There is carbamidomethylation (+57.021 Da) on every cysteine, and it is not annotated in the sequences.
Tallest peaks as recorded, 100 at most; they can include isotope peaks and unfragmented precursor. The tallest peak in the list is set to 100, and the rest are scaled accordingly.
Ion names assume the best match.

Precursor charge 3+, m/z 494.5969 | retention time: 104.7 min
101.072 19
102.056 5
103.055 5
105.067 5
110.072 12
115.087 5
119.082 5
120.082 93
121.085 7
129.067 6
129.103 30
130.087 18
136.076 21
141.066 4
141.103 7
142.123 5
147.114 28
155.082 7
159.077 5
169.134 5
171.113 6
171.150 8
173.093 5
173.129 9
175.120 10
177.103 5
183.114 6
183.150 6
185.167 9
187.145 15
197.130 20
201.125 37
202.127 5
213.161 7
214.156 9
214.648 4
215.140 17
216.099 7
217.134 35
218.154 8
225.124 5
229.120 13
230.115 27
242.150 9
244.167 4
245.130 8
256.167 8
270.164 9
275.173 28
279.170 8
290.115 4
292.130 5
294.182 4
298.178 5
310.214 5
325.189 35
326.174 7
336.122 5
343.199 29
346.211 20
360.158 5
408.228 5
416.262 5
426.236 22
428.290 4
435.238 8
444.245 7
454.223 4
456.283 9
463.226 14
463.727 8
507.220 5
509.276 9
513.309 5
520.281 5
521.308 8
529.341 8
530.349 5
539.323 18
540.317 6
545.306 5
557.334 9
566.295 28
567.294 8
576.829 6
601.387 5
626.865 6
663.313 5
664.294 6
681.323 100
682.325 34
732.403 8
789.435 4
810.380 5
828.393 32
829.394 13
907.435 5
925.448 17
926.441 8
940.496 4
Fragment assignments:
147.11: y1+ +K
218.15: y2+ +A
275.17: y3+ +G
346.21: y4+ +A
509.28: y5+ +Y
566.30: y6+ +G
681.32: y7+ +N[Deamidated]
828.39: y8+ +F
925.45: y9+ +P
463.23: y9++
215.14: b2+ +IT
343.20: b3+ +Q
456.28: b4+ +L
557.33: b5+ +T
129.10: y1-H2O+
130.09: y1-NH3+
201.13: y2-NH3+
664.29: y7-NH3+
197.13: b2-H2O+
325.19: b3-H2O+
326.17: b3-NH3+
539.32: b5-H2O+
187.15: a2+
428.29: a4+
529.34: a5+
129.07: internal AG
214.16: internal QL-CO
217.13: internal PF-CO
230.12: internal TQ
242.15: internal QL
245.13: internal PF
292.13: internal GYA
336.12: internal N[Deamidated]GY
360.16: internal PFN[Deamidated]
444.25: internal TQLT
101.07: imm Q
120.08: imm F
136.08: imm Y
121.09: imm F 13C
202.13: y2-NH3+ 13C
463.73: y9++ 13C
530.35: a5+ 13C
567.29: y6+ 13C
682.33: y7+ 13C
829.39: y8+ 13C
Proposed peptide: ITQLTPFN[Deamidated]GYAGAK (firm, 99%)
Modified residues: deamidation on N8
Molecular formula: C68H104N16O21
Calculated mass: 1480.7562 Da
Error: +8.5 ppm
Residues the ladder does not order: I1-T2

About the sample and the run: Sample organism: Homo sapiens. Conditions of this sample: method: Q Exactive, LC-MS/MS. Proteins were subjected to digestion with trypsin. Peptides were fragmented with HCD.